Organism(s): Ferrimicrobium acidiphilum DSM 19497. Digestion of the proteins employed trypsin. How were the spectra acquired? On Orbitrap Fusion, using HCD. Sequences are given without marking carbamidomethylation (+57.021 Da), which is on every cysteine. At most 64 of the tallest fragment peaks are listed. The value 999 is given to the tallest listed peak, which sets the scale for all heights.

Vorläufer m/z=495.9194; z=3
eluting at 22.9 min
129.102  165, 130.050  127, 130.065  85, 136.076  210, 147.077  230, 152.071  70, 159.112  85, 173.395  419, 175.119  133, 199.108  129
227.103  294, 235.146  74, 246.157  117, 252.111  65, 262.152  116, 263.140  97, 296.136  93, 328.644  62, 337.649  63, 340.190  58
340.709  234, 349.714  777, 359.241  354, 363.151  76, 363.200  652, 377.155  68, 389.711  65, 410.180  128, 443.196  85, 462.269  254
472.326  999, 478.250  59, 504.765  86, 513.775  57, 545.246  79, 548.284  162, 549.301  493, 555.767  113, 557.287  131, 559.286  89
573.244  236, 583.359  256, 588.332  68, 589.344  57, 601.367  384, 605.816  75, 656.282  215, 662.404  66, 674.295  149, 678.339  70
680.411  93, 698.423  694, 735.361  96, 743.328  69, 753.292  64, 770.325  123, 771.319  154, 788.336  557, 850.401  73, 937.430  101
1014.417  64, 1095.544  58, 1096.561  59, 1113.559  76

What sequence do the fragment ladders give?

The 3+ precursor at m/z 495.9194 corresponds to a neutral mass of 1484.736 Da.

y ions read from the C-terminal end; the starting point is water plus a proton (19.018):
y1 175.119: +156.101 = R
y2 246.157: +71.038 = A
y3 359.241: +113.084 = L/I
y4 472.326: +113.085 = L/I
y5 601.367: +129.041 = E
y6 698.423: +97.056 = P
Delta mass, final y ion to intact peptide (MH+): 787.32 = an unread stretch

b series, read from the N-terminus, beginning at a proton (1.007):
b? 296.136: +295.129 = an unread stretch
b? 410.180: +114.044 = N
b? 573.244: +163.064 = Y
b? 674.295: +101.051 = T
b? 788.336: +114.041 = N

These singly charged ions give only part of the sequence: (295.129 Da)NYTNPELLAR. L = Leu or Ile.

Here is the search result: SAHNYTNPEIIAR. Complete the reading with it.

SAH weighs 295.128, for the gap of 295.129.
Peptide mass: 1484.737 Da (calculated).

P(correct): 99%
Fragment annotation: 136.076 imm(Y), 175.119 y1, 199.108 PE-CO internal, 227.103 PE internal, 246.157 y2, 252.111 HN internal, 296.136 b3, 328.644 b6-H2O^2, 337.649 b6^2, 340.190 PEI internal, 340.709 y6-H2O^2, 349.714 y6^2, 359.241 y3, 410.180 b4, 443.196 b8^2, 472.326 y4, 545.246 a5, 573.244 b5, 583.359 y5-H2O, 601.367 y5, 656.282 b6-H2O, 674.295 b6, 680.411 y6-H2O, 698.423 y6, 770.325 b7-H2O, 788.336 b7